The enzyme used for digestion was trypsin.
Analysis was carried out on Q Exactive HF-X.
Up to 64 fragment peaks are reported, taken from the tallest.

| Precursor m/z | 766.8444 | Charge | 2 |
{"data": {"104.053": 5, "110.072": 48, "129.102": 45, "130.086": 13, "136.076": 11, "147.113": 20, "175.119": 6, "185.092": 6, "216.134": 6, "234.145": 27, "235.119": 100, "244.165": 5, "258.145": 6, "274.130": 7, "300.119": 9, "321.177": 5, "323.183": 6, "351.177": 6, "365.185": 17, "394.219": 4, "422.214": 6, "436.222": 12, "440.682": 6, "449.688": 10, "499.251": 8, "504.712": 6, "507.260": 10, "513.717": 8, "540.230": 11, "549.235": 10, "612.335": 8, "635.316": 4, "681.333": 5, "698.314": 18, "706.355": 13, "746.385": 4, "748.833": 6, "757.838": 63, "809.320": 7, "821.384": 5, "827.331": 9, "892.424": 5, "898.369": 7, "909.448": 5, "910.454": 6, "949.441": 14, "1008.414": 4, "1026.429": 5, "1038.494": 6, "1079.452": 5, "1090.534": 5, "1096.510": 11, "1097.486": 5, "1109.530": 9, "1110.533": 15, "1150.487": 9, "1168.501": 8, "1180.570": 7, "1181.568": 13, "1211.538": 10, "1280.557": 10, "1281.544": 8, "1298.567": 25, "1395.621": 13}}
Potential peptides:
1. HPSDFGADAQAAMSK: 0.99
Calculated mass: 1531.6725 Da
Mass error: +1.1 ppm
Intensity explained: 78%
Neutral mass: 1531.674 Da
Marked peaks: b2 (235.119); parent-H2O^2 (757.838); Imm-H (110.072); y1-H2O (129.102); y2 (234.145); y13 (1298.567); y1 (147.113); y14^2 (698.314); y3 (365.185); y10 (949.441); y14 (1395.621); y1-NH3 (130.086); y7 (706.355); y4 (436.222); b11-H2O^2 (540.230); y11 (1096.510); y13-H2O (1280.557); y12 (1211.538); b11^2 (549.235); y5 (507.260); b9^2 (449.688); b12-H2O (1150.487); internal-PSD (300.119); b8 (827.331); b10^2 (513.717); b12 (1168.501); b8-H2O (809.320); b9 (898.369); y2-H2O (216.134); b10-H2O^2 (504.712); b9-H2O^2 (440.682); internal-PS (185.092); b11-H2O (1079.452); Imm-M (104.053); y8 (821.384); y9 (892.424); b10 (1026.429); y6 (635.316); b10-H2O (1008.414)